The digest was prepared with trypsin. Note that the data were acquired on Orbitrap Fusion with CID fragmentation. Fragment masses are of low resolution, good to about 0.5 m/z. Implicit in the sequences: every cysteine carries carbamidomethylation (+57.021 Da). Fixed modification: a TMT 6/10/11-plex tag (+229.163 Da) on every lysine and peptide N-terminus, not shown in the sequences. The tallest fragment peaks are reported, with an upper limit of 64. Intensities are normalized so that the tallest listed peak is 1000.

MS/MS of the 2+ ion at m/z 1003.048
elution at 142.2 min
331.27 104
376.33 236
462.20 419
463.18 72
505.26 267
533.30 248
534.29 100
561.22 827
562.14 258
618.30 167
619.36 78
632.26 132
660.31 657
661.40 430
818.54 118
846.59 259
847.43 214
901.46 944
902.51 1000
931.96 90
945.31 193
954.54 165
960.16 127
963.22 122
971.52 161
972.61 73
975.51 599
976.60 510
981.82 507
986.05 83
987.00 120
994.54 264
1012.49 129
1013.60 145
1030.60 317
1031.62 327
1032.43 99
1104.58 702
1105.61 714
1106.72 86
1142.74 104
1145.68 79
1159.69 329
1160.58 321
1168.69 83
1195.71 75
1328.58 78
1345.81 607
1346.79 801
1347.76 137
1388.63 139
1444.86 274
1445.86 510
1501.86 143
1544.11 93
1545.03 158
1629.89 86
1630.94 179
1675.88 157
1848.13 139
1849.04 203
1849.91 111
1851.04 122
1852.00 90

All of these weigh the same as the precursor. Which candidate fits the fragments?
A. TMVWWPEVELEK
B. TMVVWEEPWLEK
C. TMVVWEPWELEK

TMVVWEEPWLEK, labeled B.

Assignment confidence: almost certain
What each peak is:
- 376.33: y1
- 505.26: y2
- 618.30: y3
- 901.46: y5
- 1030.60: y6
- 1159.69: y7
- 1345.81: y8
- 1444.86: y9
- 331.27: b1
- 462.20: b2
- 561.22: b3
- 660.31: b4
- 846.59: b5
- 975.51: b6
- 1104.58: b7
- 1629.89: b11
- 1012.49: y6-H2O
- 1013.60: y6-NH3
- 1328.58: y8-NH3
- 533.30: a3
- 818.54: a5
- 463.18: b2 isotope
- 562.14: b3 isotope
- 619.36: y3 isotope